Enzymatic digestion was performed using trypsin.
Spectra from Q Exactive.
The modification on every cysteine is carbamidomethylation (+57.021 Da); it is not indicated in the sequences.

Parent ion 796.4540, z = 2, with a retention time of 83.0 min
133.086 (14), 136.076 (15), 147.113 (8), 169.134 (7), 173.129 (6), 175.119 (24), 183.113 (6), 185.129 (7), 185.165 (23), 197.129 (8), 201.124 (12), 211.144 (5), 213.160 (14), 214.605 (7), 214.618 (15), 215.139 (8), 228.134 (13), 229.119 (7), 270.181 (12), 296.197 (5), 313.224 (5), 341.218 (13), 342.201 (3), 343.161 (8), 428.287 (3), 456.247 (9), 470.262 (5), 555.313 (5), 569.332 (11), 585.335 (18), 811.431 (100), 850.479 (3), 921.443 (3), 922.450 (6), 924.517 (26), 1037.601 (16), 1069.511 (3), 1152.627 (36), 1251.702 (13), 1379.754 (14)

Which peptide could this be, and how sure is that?
LVGAVDLLPEPLAER, probability 99%

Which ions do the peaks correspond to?
175.119 = y1, 585.335 = y5, 811.431 = y7, 924.517 = y8, 1037.601 = y9, 1152.627 = y10, 1251.702 = y11, 1379.754 = y13, 213.160 = b2, 270.181 = b3, 341.218 = b4, 555.313 = b6, 185.165 = a2, 313.224 = a4, 185.129 = LA internal, 201.124 = DL-CO internal, 211.144 = LP internal, 228.134 = VGA internal, 229.119 = DL internal, 342.201 = DLL internal, 343.161 = GAVD internal

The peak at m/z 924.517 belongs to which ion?
At m/z 924.517: y8, corresponding to the last 8 residues (LPEPLAER), charge 1+.

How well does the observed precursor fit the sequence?
The error is -2.9 ppm, given a calculated m/z of 796.4563.

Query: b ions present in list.
b2, b3, b4 and b6.

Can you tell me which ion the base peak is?
For m/z 811.431, the assignment is y7: the last 7 residues (PEPLAER), charge 1+.